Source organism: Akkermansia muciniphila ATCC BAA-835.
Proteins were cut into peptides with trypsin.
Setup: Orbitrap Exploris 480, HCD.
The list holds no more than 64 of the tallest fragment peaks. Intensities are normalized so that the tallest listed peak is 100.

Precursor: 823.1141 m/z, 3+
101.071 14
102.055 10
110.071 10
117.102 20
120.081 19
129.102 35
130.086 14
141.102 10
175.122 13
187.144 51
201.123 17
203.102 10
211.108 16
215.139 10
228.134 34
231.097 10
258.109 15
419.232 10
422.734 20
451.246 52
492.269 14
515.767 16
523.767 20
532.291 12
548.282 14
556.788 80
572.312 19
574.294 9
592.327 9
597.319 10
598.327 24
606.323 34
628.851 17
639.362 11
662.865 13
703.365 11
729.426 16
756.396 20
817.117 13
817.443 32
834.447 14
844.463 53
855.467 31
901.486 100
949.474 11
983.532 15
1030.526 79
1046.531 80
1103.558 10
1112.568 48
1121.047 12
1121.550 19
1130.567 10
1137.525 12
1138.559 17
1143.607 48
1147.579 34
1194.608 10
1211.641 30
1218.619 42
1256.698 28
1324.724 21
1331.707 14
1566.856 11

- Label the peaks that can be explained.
    175.12 y1
  532.29 y5
  844.46 y8
  422.73 y8^2+
  901.49 y9
  451.25 y9^2+
  1030.53 y10
  515.77 y10^2+
  1143.61 y11
  572.31 y11^2+
  1256.70 y12
  628.85 y12^2+
  598.33 b5
  756.40 b7
  855.47 b8
  983.53 b9
  492.27 b9^2+
  1112.57 b10
  556.79 b10^2+
  1211.64 b11
  606.32 b11^2+
  1324.72 b12
  662.87 b12^2+
  1566.86 b14
  419.23 b8-H2O^2+
  548.28 b10-NH3^2+
  1194.61 b11-NH3
  597.32 b11-H2O^2+
  817.12 prec-H2O^3+
  817.44 prec-NH3^3+
  201.12 internal-TV
  228.13 internal-VQ
  258.11 internal-QE
  101.07 imm(Q)
  102.06 imm(E)

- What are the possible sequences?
  NRDLVGTVQEVLLEGPSKTNAAR (99%)